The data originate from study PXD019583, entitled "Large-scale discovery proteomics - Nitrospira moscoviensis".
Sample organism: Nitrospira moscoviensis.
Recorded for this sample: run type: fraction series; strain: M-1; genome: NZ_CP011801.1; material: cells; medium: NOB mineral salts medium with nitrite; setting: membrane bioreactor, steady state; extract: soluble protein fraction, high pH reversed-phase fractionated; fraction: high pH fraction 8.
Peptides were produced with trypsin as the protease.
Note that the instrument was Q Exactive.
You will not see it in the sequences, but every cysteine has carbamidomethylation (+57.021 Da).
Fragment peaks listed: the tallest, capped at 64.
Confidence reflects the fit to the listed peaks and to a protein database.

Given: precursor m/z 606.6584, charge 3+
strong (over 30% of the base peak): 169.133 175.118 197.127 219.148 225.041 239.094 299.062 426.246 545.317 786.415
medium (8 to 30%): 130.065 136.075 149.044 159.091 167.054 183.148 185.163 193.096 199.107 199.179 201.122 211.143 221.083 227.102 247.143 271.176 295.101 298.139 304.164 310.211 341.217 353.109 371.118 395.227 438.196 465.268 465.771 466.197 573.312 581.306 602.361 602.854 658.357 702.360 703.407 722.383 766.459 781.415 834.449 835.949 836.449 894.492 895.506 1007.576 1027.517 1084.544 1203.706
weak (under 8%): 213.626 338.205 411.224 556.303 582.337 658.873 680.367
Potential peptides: {"FVGAQTLGDRLDAWLR": "99%"}
Formula: C82H128N24O23 | Calculated monoisotopic mass: 1816.9584 Da | Error: -2.8 ppm | Bonds covered: 8 of 15 | Protein match: Putative site-specific recombinase transmembrane protein (NITMOv2_1330, A0A0K2G9Y1) | Precursor neutral mass: 1816.953 Da | Order taken from the database: T6-D9, R10-D12, A13-L15
Fragment matches:
y14^2	786.415
a2	219.148
y1	175.118
y4	545.317
y7^2 13C	465.771
y7^2	465.268
y9-NH3	1084.544
y15^2 13C	836.449
imm. W	159.091
b2	247.143
y15^2	835.949
y12^2	722.383
y2-NH3	271.176
b3	304.164
y11^2	658.357